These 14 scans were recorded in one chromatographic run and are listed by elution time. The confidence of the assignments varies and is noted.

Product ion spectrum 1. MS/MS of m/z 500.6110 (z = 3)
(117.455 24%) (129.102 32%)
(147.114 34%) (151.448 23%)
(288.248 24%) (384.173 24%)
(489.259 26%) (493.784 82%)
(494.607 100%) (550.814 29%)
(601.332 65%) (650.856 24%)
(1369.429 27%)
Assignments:
mz,ion
129.102,y1-H2O
147.114,y1
493.784,y9(2+)
494.607,p-H2O(3+)
550.814,y10(2+)
601.332,y11(2+)
650.856,y12(2+)
Candidate peptides:
1. QAVTNPDRTVASIK | 0.90
Bond coverage: 5 of 13
From protein: Chaperone protein DnaK (dnaK, A0A4P9CEY8)
Position in protein: 59-72
Organism: Eubacterium maltosivorans

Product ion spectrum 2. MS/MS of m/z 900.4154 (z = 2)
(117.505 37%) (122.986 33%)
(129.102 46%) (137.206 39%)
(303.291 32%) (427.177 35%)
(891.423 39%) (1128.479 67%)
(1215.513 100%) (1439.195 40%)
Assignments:
mz,ion
891.423,p-H2O(2+)
1128.479,y10
1215.513,y11
Candidate peptides:
1. KVEEVSGEDFSESTTR | 0.60

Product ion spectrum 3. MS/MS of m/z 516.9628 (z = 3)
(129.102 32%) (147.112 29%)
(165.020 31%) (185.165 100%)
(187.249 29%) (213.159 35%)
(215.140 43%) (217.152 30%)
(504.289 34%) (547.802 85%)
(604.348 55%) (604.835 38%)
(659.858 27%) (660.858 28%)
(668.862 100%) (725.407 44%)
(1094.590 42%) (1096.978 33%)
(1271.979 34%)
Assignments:
mz,ion
129.102,y1-H2O
147.112,y1
185.165,a2
213.159,b2
504.289,y9(2+)
547.802,y10(2+)
604.348,y11(2+)
659.858,y12-H2O(2+)
668.862,y12(2+)
725.407,y13(2+)
1094.590,y10
Candidate peptides:
1. VLEISGVGYRAEKK | 0.90
Bond coverage: 6 of 13
From protein: Large ribosomal subunit protein uL6 (rplF, A0A4P9C8I4)
Position in protein: 86-99
Organism: Eubacterium maltosivorans

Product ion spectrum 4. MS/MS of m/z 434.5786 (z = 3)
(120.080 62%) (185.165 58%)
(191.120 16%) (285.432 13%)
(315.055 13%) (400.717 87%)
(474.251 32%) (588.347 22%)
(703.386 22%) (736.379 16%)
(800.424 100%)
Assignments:
mz,ion
120.080,imm F
185.165,a2
400.717,y7(2+)
474.251,y8(2+)
588.347,y5
800.424,y7
Candidate peptides:
1. VLAAFPDEGKVR | 0.90
Bond coverage: 3 of 11
From protein: Large ribosomal subunit protein uL24 (rplX, A0A4P9C847)
Position in protein: 27-38
Organism: Eubacterium maltosivorans

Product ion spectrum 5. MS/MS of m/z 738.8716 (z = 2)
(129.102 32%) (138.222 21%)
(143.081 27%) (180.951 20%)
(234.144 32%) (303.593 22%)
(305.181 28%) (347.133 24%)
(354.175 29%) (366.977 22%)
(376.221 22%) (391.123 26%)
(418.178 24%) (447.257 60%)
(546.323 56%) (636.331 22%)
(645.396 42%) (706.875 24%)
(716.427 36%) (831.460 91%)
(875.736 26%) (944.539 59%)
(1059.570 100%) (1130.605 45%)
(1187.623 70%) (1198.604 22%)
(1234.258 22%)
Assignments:
mz,ion
129.102,y1-H2O
143.081,b2
234.144,y2
305.181,y3
347.133,b4
354.175,b5-CH4SO
376.221,y4
418.178,b5
447.257,y5
546.323,y6
645.396,y7
706.875,p-CH4SO(2+)
716.427,y8
831.460,y9
944.539,y10
1059.570,y11
1130.605,y12
1187.623,y13
Candidate peptides:
1. AAM(ox)GADLDAVVAAASK | 0.99
Bond coverage: 13 of 15
From protein: Dihydroxyacetone kinase subunit DhaK (CPZ25_014550, A0A4P9CD33)
Position in protein: 168-183
Organism: Eubacterium maltosivorans

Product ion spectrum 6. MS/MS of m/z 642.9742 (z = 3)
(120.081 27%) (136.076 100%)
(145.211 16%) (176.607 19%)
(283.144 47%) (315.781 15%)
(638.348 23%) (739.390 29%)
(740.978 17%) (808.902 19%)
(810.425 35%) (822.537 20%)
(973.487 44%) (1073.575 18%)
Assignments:
mz,ion
120.081,imm F
136.076,imm Y
283.144,a2
638.348,y5
739.390,y6
810.425,y7
973.487,y8
Candidate peptides:
1. YFGQETEVYATFSKEK | 0.90
Bond coverage: 4 of 15
From protein: Ribosome hibernation promoting factor (raiA, A0A4P9CE77)
Position in protein: 30-45
Organism: Eubacterium maltosivorans

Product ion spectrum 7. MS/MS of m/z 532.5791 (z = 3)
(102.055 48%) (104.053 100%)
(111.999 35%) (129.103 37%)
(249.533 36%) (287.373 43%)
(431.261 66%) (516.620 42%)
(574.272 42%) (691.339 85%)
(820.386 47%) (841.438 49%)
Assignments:
mz,ion
102.055,imm E
104.053,imm M
129.103,y1-H2O
431.261,y4
574.272,b6
691.339,y6
820.386,y7
Candidate peptides:
1. VMNASAMAEEMGNLK | 0.90
Bond coverage: 4 of 14
From protein: Indolepyruvate oxidoreductase subunit beta (CPZ25_002835, A0A4P9C4P7)
Position in protein: 128-142
Organism: Eubacterium maltosivorans

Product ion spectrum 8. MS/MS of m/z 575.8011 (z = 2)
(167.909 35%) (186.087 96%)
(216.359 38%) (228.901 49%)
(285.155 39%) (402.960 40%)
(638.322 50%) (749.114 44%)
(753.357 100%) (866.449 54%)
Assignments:
mz,ion
186.087,b2
285.155,b3
638.322,y5
753.357,y6
866.449,y7
Candidate peptides:
1. ANVLDWGTFK | 0.90
Bond coverage: 4 of 9
From protein: V-type ATP synthase subunit C (CPZ25_003370, A0A4P9C4P4)
Position in protein: 198-207
Organism: Eubacterium maltosivorans

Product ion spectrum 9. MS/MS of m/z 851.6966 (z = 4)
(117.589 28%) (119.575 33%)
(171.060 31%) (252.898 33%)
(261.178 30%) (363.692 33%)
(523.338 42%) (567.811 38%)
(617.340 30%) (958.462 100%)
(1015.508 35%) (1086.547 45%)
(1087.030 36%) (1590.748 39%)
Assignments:
mz,ion
523.338,b5
567.811,b11(2+)
617.340,b12(2+)
958.462,y17(2+)
1086.547,b31(3+)
Candidate peptides:
1. AVRPVPEKAADVAALPYDVYNREEAAAAVYGK | 0.60

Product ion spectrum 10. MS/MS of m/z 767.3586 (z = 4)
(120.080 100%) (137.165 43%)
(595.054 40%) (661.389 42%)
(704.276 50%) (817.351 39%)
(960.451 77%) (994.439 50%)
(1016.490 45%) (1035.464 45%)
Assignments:
mz,ion
120.080,imm F
704.276,b6
817.351,b7
1016.490,y18(2+)
1035.464,b9
Candidate peptides:
1. RCEEEGIAFIGPTHTMMEQMGDKIQSK | 0.60

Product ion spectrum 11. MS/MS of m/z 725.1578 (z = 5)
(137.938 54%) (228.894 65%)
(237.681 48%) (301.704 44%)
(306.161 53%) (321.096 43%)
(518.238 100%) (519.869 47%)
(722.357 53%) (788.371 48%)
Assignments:
mz,ion
306.161,y2
518.238,y4
788.371,y7
Candidate peptides:
1. TGSLVVAHTEHEM(ox)MKLHELYQNGLVNGVPDMR | 0.30
2. TGSLVVAHTEHEMM(ox)KLHELYQNGLVNGVPDMR | 0.30
Positional isomers that this scan does not fully resolve.

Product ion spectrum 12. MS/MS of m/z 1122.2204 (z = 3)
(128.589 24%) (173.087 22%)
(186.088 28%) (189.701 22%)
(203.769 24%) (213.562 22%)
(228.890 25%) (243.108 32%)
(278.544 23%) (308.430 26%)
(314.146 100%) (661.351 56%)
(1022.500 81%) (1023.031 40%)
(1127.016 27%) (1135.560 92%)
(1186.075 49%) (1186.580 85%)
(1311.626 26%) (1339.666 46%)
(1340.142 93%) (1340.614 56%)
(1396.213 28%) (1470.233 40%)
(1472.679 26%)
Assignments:
mz,ion
186.088,b2
243.108,b3
314.146,b4
661.351,y7
1022.500,y20(2+)
1135.560,y22(2+)
1186.075,y23(2+)
1186.580,y23(2+) 13C
1339.666,y26(2+)
Candidate peptides:
1. NAGAIFLGSYTPEPLGDYFAGPNHTLPTSGTAK | 0.90
Bond coverage: 8 of 32
From protein: Histidinol dehydrogenase (hisD, A0A4P9C8V8)
Position in protein: 342-374
Organism: Eubacterium maltosivorans

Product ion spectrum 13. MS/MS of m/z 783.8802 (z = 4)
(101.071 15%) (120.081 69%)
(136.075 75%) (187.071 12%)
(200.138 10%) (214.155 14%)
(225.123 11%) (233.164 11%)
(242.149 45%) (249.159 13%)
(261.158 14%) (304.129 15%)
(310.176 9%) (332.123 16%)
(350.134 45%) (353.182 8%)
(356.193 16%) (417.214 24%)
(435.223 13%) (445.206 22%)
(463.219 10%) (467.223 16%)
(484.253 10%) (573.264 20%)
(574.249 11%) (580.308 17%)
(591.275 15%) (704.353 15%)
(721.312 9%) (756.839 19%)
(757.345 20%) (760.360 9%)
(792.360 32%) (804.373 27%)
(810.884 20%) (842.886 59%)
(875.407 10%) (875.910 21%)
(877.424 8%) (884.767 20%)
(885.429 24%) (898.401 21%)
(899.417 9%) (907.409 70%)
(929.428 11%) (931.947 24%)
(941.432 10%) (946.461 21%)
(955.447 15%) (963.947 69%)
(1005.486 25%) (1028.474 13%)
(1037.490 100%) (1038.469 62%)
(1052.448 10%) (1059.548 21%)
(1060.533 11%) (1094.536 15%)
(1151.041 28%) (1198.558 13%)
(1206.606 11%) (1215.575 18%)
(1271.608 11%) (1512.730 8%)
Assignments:
mz,ion
101.071,imm Q
120.081,imm F
136.075,imm Y
187.071,b2
214.155,internal IQ-CO
233.164,internal IF-CO
242.149,internal IQ
261.158,internal IF
310.176,y2
332.123,b3-H2O
350.134,b3
356.193,internal IQN
435.223,a4
445.206,b4-H2O
463.219,b4
484.253,internal QIQN
573.264,b5-H2O
574.249,b5-NH3
591.275,b5
704.353,b6
721.312,y11(2+)
756.839,y12(2+)
757.345,y12(2+) 13C
760.360,y13-CH4SO(2+)
792.360,y13(2+)
804.373,y6
810.884,y14-CH4SO(2+)
842.886,y14(2+)
875.407,y15-CH4SO(2+)
875.910,y15-CH4SO(2+) 13C
877.424,y7-CH4SO
898.401,y15-H2O(2+)
907.409,y15(2+)
929.428,b8-NH3
931.947,y16-CH4SO(2+)
941.432,y7
946.461,b8
955.447,y16-NH3(2+)
963.947,y16(2+)
1005.486,y17-CH4SO(2+)
1028.474,y17-H2O(2+)
1037.490,y17(2+)
1052.448,y8-H2O
1059.548,b9
1151.041,y19(2+)
1198.558,y9
1206.606,b10
1271.608,y21(2+)
Candidate peptides:
1. EGYIQIQNIFLETAANEKEHAEM(ox)FYK | 0.99
Bond coverage: 18 of 25
From protein: Rubrerythrin family protein (CPZ25_011190, A0A4P9C8N2)
Position in protein: 37-62
Organism: Eubacterium maltosivorans

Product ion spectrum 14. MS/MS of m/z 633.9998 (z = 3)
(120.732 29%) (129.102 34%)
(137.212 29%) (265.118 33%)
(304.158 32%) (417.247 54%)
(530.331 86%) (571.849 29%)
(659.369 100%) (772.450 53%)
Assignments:
mz,ion
265.118,a2
304.158,y2
417.247,y3
530.331,y4
659.369,y5
772.450,y6
Candidate peptides:
1. EYMGTKYAALLELLER | 0.90
Bond coverage: 5 of 15
From protein: XRE family transcriptional regulator (CPZ25_014255, A0A4P9CA74)
Position in protein: 73-88
Organism: Eubacterium maltosivorans

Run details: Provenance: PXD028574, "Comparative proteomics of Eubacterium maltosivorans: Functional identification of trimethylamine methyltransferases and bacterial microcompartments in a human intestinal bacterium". Sample source (organism): Eubacterium maltosivorans. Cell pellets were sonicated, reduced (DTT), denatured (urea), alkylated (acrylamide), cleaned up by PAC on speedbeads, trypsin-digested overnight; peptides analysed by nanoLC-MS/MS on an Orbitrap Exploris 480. Sample conditions: material: cells; medium: basal medium with 2.5 g/L peptone and 2.5 g/L yeast extract; time: late exponential phase. The protein sample was treated with trypsin for digestion. Instrument used: Orbitrap Exploris 480. Fragmentation used: HCD.